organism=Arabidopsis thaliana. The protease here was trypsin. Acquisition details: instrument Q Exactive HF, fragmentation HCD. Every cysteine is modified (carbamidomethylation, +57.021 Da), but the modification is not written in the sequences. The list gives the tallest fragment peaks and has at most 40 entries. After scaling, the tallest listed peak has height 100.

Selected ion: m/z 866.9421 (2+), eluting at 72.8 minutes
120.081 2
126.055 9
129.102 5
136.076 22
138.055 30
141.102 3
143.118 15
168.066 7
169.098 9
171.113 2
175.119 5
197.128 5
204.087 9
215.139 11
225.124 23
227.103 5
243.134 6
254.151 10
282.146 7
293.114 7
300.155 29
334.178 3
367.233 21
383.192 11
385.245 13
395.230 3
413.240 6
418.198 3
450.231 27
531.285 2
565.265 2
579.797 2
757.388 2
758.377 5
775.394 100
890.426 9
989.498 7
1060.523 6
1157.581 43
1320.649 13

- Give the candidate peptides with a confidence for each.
  1. ELGIYPAVDPLDSTSR - 99%

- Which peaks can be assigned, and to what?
  775.394 y7 | 1157.581 y11 | 300.155 b3 | 450.231 y4 | 225.124 b2-H2O | 136.076 immonium Y | 143.118 int. LG-CO | 385.245 a4 | 1320.649 y12 | 383.192 int. PAVD | 215.139 a2 | 169.098 int. PA | 890.426 y8 | 989.498 y9 | 282.146 b3-H2O | 243.134 b2 | 1060.523 y10 | 413.240 b4 | 758.377 y7-NH3 | 175.119 y1 | 395.230 b4-H2O | 334.178 int. GIY | 141.102 int. PA-CO | 757.388 y7-H2O | 171.113 int. LG | 565.265 y5

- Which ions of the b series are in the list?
  b2, b3 and b4.

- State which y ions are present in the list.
  y1, y4, y5, y7, y8, y9, y10, y11 and y12.

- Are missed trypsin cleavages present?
  The peptide contains none.

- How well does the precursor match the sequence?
  Theory gives m/z 866.9412; the error is then +1.0 ppm.